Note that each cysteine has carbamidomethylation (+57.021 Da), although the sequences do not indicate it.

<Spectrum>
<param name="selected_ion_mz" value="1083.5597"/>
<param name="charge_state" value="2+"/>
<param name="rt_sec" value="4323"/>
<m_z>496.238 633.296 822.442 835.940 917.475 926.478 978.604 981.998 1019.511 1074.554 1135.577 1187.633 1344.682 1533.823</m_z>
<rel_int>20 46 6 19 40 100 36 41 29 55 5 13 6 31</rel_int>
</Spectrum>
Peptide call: KADGPQPKPTDVVTVHYEGK
Confidence: probable, 90%
Calculated monoisotopic mass: 2165.1117 Da
Share of listed intensity explained: 89%
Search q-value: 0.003
Protein match: Peptidyl-prolyl cis-trans isomerase (fklB-II, Q88M60)
Protein positions: 134-153
Observed mass: 2165.105 Da
Peak assignments:
| m/z | ion |
|---|---|
| 496.238 | y4 |
| 633.296 | y5 |
| 822.442 | b8 |
| 835.940 | b16^2 |
| 917.475 | b17^2 |
| 926.478 | y17^2 |
| 981.998 | b18^2 |
| 1019.511 | y19^2 |
| 1074.554 | parent-H2O^2 |
| 1135.577 | b11 |
| 1344.682 | y12 |
| 1533.823 | b15 |

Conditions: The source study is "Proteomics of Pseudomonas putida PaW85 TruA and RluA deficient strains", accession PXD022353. The sample was prepared from Pseudomonas putida KT2440. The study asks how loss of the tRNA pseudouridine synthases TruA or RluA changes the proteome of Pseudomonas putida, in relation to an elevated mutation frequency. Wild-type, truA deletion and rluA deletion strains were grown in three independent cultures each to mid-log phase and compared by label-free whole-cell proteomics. Conditions of this sample: strain: PaW85 (KT2440 isogenic); material: whole cells; genotype: rluA deletion; medium: M9 glucose + casamino acids; time: mid-log phase. Proteolysis: trypsin. Note that the instrument was LTQ Orbitrap XL.